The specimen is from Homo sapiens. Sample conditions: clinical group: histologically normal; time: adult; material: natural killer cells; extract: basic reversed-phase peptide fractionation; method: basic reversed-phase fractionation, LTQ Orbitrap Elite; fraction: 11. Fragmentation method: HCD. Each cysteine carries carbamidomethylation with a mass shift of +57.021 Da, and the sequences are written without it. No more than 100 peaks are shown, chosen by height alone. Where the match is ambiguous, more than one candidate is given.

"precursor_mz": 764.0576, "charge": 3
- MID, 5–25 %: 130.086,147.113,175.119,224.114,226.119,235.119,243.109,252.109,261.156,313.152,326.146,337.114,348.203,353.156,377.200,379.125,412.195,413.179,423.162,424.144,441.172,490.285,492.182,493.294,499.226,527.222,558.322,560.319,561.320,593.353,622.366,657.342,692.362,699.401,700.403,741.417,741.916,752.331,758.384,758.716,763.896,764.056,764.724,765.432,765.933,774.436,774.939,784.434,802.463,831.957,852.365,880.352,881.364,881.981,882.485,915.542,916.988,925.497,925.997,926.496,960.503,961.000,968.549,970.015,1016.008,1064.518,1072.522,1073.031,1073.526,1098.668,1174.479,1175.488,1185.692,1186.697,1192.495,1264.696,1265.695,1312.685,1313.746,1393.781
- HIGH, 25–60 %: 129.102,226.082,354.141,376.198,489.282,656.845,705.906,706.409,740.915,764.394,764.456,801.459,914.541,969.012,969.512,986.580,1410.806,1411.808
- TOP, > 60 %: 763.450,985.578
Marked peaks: 147.113 y1; 261.156 y2; 558.322 y5; 801.459 y7; 914.541 y8; 985.578 y9; 493.294 y9 2+; 1098.668 y10; 1185.692 y11; 593.353 y11 2+; 1313.746 y13; 1410.806 y14; 705.906 y14 2+; 774.436 y15 2+; 881.981 y17 2+; 925.497 y18 2+; 969.012 y19 2+; 226.082 b2; 354.141 b3; 441.172 b4; 880.352 b8; 1192.495 b12; 1072.522 b21 2+; 129.102 y1-H2O; 130.086 y1-NH3; 784.434 y7-NH3; 968.549 y9-NH3; 1393.781 y14-NH3; 916.988 y18-NH3 2+; 960.503 y19-NH3 2+; 337.114 b3-NH3; 423.162 b4-H2O; 424.144 b4-NH3; 1174.479 b12-H2O; 326.146 a3; 413.179 a4; 852.365 a8; 758.384 parent-NH3 3+; 764.056 parent 3+; 224.114 internal NH-CO; 226.119 internal PGA; 235.119 internal HP; 243.109 internal NQ; 252.109 internal NH; 313.152 internal PGAS; 353.156 internal TNH; 706.409 y14 2+ iso1; 758.716 parent-NH3 3+ iso1; 774.939 y15 2+ iso1; 802.463 y7 iso1; 882.485 y17 2+ iso1; 915.542 y8 iso1; 925.997 y18 2+ iso1; 926.496 y18 2+ iso2; 961.000 y19-NH3 2+ iso1; 969.512 y19 2+ iso1; 970.015 y19 2+ iso2; 986.580 y9 iso1; 1073.031 b21 2+ iso1; 1073.526 b21 2+ iso2; 1175.488 b12-H2O iso1; 1186.697 y11 iso1; 1411.808 y14 iso1
Suggested sequence: [Gln->pyro-Glu]-QNQSSTNHPGASIALSRPSLNK, probability 99%
Error: +2.1 ppm
Share of listed intensity explained: 63%
Protein match: SOSS complex subunit C (INIP, Q9NRY2)
Protein's organism: Homo sapiens
Observed mass: 2289.151 Da
Order not fixed by the main ion series: Q1-N2, T6-N7, G10-A11, S16-R17, P18-L20